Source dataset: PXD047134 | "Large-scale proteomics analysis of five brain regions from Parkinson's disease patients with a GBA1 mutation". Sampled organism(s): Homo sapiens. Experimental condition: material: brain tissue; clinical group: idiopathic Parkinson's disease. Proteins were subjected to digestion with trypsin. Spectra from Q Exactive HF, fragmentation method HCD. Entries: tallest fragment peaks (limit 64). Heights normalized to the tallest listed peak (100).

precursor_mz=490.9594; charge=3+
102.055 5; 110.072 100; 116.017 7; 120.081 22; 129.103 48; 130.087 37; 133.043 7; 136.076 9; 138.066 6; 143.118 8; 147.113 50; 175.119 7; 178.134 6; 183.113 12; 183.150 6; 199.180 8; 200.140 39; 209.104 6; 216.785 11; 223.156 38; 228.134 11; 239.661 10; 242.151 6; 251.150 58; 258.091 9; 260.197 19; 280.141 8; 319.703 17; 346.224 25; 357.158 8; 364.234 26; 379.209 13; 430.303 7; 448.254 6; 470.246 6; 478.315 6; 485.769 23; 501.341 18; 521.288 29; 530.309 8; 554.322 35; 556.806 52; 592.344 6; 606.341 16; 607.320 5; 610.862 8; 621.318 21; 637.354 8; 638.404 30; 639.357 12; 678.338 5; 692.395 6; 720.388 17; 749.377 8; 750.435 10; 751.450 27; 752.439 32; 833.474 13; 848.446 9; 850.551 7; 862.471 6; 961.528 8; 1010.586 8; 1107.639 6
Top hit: HLLPC(cam)VIHAAVLK (0.99)
Elemental formula: C68H115N19O15S | Precursor error: +1.6 ppm | Cleavages seen: 11 of 12 | From protein: Rab3 GTPase-activating protein catalytic subunit (RAB3GAP1, Q15042) | Residues the ladder does not order: H1-L2
Fragment matches: 110.072 -> immonium H, 129.103 -> y1-H2O, 130.087 -> y1-NH3, 133.043 -> immonium C(cam), 147.113 -> y1, 209.104 -> internal HA, 223.156 -> a2, 242.151 -> internal AAV, 251.150 -> b2, 258.091 -> internal PC(cam), 260.197 -> y2, 280.141 -> internal HAA, 319.703 -> y6++, 346.224 -> b3-H2O, 357.158 -> internal PC(cam)V, 364.234 -> b3, 379.209 -> internal HAAV, 430.303 -> y4, 470.246 -> internal LPC(cam)V, 485.769 -> b8++, 501.341 -> y5, 521.288 -> b9++, 554.322 -> y10++, 556.806 -> b10++, 606.341 -> b11++, 610.862 -> y11++, 621.318 -> b5, 638.404 -> y6, 678.338 -> internal PC(cam)VIHA, 692.395 -> a6, 720.388 -> b6, 833.474 -> b7, 850.551 -> y8, 1010.586 -> y9, 1107.639 -> y10